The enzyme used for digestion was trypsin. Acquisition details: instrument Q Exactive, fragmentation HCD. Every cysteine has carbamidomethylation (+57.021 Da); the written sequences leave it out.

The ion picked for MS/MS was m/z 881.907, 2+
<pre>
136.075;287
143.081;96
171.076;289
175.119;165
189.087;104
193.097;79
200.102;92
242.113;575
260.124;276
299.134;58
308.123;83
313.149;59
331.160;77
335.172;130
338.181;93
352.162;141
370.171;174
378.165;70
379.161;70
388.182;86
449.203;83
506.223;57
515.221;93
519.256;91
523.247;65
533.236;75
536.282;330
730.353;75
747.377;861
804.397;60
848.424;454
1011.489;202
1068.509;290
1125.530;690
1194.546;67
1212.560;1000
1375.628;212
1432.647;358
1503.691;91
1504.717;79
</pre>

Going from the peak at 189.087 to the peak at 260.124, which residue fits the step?
The residue mass of alanine (A) is 71.037, which matches the gap of 71.037.

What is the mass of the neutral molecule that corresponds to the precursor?
Take the m/z, subtract 1.00728, multiply what remains by 2, and you get 1761.799 Da.

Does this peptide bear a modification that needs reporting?
No.

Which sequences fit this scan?
STAAGYSGGYTPNPTYR
Posterior probability: 99%

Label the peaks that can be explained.
136.075 -> imm Y | 143.081 -> int(AA) | 171.076 -> b2-H2O+ | 175.119 -> y1+ | 189.087 -> b2+ | 200.102 -> int(AAG) | 242.113 -> b3-H2O+ | 260.124 -> b3+ | 308.123 -> int(GYS) | 313.149 -> b4-H2O+ | 331.160 -> b4+ | 338.181 -> y2+ | 370.171 -> b5-H2O+ | 379.161 -> int(AGYS) | 388.182 -> b5+ | 519.256 -> y4-NH3+ | 533.236 -> b6-H2O+ | 536.282 -> y4+ | 730.353 -> y6-NH3+ | 747.377 -> y6+ | 848.424 -> y7+ | 1011.489 -> y8+ | 1068.509 -> y9+ | 1125.530 -> y10+ | 1194.546 -> y11-H2O+ | 1212.560 -> y11+ | 1375.628 -> y12+ | 1432.647 -> y13+ | 1503.691 -> y14+

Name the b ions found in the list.
b2, b3, b4 and b5.